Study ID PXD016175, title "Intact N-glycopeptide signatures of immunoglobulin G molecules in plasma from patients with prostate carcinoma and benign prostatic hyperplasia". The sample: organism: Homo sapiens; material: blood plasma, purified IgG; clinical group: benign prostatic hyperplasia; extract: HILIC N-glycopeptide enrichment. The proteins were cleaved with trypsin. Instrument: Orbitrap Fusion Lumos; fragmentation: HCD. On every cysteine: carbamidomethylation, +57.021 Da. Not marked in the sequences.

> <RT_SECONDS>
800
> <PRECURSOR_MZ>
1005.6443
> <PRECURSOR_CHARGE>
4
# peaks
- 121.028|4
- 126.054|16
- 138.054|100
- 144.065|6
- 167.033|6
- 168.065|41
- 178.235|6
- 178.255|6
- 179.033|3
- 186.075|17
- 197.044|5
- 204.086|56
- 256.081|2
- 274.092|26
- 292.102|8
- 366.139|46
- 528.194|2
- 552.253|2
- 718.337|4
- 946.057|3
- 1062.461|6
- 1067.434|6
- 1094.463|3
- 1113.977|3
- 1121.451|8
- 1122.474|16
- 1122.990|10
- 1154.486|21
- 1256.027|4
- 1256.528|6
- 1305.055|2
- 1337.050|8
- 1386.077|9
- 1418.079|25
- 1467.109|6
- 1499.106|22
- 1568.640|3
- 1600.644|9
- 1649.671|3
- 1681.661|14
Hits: no peptide assigned